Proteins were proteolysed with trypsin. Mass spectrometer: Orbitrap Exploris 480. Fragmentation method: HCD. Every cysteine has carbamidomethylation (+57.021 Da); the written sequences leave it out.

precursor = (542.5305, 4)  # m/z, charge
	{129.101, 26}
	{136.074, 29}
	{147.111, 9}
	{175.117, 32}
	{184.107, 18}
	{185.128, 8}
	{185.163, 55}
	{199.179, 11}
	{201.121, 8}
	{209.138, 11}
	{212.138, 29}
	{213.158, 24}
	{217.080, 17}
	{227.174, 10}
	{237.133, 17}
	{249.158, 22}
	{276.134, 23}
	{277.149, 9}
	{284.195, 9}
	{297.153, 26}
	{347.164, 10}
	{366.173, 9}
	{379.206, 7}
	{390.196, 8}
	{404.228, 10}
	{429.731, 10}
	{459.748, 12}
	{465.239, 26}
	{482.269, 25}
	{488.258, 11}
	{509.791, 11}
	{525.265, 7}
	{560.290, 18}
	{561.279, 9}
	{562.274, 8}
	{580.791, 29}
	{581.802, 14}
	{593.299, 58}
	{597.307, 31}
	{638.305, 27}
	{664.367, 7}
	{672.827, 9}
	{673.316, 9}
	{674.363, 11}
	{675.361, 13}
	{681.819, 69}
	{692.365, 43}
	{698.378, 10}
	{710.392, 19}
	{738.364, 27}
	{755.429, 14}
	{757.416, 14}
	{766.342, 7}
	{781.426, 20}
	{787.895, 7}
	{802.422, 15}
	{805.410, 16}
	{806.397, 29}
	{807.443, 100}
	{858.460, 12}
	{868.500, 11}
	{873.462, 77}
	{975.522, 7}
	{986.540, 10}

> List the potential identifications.
HVEVQVLSDGQGHAIHLGDR
Match probability: 0.99

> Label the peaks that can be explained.
y1 at 175.117, int AI at 185.128, int LS at 201.121, a2 at 209.138, b2 at 237.133, b5++ at 297.153, y3 at 347.164, b3 at 366.173, int GHAI at 379.206, y8++ at 459.748, b4 at 465.239, y9++ at 488.258, y11++ at 580.791, b5 at 593.299, y5 at 597.307, y12++ at 638.305, a6 at 664.367, y13-H2O++ at 672.827, y13-NH3++ at 673.316, b6-H2O at 674.363, y13++ at 681.819, b6 at 692.365, y6 at 710.392, y14++ at 738.364, y7 at 781.426, y15++ at 787.895, y9 at 975.522
Another precursor seems to contribute: VLAELAVNEK (2+, m/z 543.31): y1 at 147.111, b2 at 213.158, b3 at 284.195, y3 at 390.196, y7 at 802.422, y8 at 873.462, y9 at 986.540